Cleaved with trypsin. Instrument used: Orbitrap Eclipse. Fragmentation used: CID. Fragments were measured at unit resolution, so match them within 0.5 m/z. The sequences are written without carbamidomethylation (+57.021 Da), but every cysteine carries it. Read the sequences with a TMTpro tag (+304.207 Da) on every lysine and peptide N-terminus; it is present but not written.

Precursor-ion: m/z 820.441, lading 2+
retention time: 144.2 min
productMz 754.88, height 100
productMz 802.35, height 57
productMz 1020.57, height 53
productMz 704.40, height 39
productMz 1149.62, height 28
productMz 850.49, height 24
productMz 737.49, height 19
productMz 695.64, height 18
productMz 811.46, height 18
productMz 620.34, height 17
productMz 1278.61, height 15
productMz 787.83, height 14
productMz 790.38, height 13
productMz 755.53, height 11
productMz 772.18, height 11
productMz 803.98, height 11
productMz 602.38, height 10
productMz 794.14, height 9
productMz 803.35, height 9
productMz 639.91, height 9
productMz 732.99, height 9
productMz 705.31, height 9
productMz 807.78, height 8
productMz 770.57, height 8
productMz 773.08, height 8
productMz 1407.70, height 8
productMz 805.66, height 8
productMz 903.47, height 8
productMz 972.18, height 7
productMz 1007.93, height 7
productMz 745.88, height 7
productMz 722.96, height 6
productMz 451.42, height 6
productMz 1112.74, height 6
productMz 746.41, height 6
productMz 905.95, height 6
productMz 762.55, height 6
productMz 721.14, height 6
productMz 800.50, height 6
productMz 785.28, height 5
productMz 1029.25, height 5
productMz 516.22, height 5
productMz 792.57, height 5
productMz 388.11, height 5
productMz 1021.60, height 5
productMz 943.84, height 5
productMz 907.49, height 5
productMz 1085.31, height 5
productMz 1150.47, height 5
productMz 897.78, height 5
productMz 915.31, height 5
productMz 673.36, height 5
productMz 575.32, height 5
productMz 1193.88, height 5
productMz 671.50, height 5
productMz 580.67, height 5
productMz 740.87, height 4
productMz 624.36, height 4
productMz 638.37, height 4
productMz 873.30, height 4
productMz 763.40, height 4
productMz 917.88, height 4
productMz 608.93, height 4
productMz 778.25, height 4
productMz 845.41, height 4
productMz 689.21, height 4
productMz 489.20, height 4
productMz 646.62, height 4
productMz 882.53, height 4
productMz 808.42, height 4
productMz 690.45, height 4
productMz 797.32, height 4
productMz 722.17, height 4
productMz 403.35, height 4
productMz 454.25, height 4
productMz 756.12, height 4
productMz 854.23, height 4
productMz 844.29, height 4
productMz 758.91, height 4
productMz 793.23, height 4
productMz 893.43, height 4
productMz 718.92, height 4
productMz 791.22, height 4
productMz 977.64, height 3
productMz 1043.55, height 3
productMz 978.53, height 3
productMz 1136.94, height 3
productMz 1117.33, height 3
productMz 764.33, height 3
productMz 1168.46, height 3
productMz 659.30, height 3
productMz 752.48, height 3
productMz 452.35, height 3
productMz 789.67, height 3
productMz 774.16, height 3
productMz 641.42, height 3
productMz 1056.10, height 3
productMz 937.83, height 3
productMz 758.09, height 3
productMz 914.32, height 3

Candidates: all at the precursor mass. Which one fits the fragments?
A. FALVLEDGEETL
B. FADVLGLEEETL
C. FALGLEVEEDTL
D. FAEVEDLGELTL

Candidate B, FADVLGLEEETL.

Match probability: 0.99
Peak annotations: [(790.38, "y7+"), (903.47, "y8+"), (638.37, "b3+"), (737.49, "b4+"), (850.49, "b5+"), (907.49, "b6+"), (1020.57, "b7+"), (1149.62, "b8+"), (1278.61, "b9+"), (1407.70, "b10+"), (620.34, "b3-H2O+ or y5+"), (811.46, "parent-H2O++"), (791.22, "y7+ M+1"), (1021.60, "b7+ M+1"), (1150.47, "b8+ M+1")]